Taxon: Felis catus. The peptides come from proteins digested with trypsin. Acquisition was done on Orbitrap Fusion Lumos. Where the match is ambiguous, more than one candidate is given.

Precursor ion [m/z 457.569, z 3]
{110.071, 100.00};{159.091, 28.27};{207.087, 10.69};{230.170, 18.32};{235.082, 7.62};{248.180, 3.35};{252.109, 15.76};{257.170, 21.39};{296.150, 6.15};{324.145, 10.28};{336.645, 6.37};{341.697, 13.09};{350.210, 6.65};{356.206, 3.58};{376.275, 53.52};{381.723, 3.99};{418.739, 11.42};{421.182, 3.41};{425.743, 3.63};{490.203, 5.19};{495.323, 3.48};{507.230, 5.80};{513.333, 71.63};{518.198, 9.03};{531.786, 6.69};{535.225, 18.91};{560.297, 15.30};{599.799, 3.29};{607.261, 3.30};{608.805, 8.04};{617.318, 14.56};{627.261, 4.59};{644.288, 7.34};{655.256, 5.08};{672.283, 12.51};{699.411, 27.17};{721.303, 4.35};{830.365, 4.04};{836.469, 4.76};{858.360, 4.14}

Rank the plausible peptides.
HNGPEHWHK[+229.1629] - very high

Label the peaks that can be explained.
| m/z | ion |
|---|---|
| 376.275 | y1 |
| 513.333 | y2 |
| 257.170 | y2++ |
| 699.411 | y3 |
| 350.210 | y3++ |
| 836.469 | y4 |
| 418.739 | y4++ |
| 531.786 | y6++ |
| 560.297 | y7++ |
| 617.318 | y8++ |
| 252.109 | b2 |
| 535.225 | b5 |
| 672.283 | b6 |
| 336.645 | b6++ |
| 858.360 | b7 |
| 495.323 | y2-H2O |
| 341.697 | y3-NH3++ |
| 608.805 | y8-NH3++ |
| 235.082 | b2-NH3 |
| 518.198 | b5-NH3 |
| 655.256 | b6-NH3 |
| 507.230 | a5 |
| 644.288 | a6 |
| 830.365 | a7 |
| 296.150 | int HW-CO |
| 324.145 | int HW |
| 421.182 | int GPEH |
| 110.071 | Imm-H |
| 159.091 | Imm-W |
| 230.170 | intact tag |

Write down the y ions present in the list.
y1, y2, y3, y4, y6, y7 and y8.

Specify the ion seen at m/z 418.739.
mz=418.739; ion=y4++; description=the last 4 residues (HWHK), charge 2+

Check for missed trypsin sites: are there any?
No, none.

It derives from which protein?
Carbonic anhydrase 2 (CA2, P00921, Bos taurus), residues 10 to 18 (not unique: other genes encoding it, 1).